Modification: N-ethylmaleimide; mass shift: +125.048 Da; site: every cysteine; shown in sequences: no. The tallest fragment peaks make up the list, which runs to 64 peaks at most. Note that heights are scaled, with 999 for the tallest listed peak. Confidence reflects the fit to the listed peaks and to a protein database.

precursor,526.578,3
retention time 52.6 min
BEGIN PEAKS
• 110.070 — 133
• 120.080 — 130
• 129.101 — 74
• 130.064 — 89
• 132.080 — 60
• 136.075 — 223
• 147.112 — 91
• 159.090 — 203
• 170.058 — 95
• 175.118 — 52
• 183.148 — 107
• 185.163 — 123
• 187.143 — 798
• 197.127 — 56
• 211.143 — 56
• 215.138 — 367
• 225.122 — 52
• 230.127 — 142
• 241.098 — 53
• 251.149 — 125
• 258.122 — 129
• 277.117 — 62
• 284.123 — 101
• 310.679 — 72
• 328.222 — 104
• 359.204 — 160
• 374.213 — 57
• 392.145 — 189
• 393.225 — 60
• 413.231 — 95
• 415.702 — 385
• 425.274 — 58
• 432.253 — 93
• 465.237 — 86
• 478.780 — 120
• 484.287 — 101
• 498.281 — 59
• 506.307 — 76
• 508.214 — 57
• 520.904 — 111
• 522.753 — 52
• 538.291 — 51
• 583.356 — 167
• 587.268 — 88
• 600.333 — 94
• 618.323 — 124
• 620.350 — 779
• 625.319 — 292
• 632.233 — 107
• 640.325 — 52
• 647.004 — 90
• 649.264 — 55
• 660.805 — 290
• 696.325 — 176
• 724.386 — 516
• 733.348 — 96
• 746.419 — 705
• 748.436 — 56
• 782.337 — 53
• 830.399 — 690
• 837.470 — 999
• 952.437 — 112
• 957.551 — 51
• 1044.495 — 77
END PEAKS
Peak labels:
ion	m/z
y1	147.112
y3	432.253
y5	618.323
y6	733.348
y7	830.399
y7++	415.702
y8++	465.237
y9	1044.495
y9++	522.753
y10++	587.268
y11++	660.805
y12++	696.325
b2	258.122
b5	649.264
y1-H2O	129.101
a2	230.127
precursor-NH3+++	520.904
PDA internal	284.123
FED internal	392.145
Imm-F	120.080
Imm-W	159.090
Candidate: WAFEDVPDADERK
Confidence in the match: confident
Molecular formula: C70H100N18O24
Matched intensity: 31%
Bond coverage: 10 of 12
Measured neutral mass: 1576.712 Da

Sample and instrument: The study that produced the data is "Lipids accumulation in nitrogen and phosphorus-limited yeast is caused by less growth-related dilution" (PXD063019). Species listed for the study: Yarrowia lipolytica and Rhodotorula toruloides. Conditions of this sample: strain: IFO0880; material: cells; method: label-free data-dependent acquisition, Orbitrap Fusion Lumos. The proteins had been digested by trypsin. Fragmentation | HCD.